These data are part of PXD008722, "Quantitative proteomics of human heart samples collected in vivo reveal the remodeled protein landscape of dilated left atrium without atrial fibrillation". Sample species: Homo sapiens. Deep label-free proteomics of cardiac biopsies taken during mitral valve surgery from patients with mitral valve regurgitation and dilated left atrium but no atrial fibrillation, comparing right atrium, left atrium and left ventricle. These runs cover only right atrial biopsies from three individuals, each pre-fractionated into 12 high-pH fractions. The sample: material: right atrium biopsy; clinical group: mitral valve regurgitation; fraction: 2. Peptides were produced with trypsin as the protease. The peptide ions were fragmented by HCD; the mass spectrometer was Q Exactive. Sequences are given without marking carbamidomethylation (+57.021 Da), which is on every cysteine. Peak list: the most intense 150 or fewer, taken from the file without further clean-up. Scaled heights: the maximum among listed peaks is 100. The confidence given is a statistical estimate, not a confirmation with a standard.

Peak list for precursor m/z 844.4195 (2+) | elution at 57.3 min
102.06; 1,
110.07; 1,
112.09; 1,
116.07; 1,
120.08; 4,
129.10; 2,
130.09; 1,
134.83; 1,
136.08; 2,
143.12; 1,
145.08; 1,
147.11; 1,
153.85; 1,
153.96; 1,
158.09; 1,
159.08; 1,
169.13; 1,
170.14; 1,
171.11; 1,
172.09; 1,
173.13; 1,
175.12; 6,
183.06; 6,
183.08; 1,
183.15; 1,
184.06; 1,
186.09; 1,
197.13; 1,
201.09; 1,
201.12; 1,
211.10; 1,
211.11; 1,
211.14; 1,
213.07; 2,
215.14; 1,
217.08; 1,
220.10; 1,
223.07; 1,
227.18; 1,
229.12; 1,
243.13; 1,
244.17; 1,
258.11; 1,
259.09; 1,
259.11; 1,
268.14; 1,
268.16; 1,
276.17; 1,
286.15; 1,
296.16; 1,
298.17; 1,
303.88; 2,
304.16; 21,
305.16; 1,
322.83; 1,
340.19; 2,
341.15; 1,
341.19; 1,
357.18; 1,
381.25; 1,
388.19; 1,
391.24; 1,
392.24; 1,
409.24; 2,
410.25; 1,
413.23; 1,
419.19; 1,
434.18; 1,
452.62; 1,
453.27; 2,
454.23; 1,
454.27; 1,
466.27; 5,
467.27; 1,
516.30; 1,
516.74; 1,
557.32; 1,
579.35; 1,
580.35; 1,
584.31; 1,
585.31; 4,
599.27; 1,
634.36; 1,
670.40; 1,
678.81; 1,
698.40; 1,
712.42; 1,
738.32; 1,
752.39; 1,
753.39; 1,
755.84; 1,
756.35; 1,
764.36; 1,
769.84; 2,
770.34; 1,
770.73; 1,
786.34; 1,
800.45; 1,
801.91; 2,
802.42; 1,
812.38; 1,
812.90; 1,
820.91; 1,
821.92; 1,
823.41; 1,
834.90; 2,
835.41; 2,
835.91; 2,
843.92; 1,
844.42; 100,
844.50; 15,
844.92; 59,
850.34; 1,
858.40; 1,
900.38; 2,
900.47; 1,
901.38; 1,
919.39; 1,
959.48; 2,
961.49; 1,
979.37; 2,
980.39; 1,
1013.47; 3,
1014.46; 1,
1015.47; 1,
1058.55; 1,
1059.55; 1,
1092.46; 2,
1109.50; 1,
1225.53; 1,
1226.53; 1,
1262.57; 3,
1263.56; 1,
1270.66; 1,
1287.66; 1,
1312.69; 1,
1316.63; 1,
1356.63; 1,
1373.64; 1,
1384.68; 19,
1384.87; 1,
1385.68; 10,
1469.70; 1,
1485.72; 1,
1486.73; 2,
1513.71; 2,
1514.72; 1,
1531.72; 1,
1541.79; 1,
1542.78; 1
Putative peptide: not identified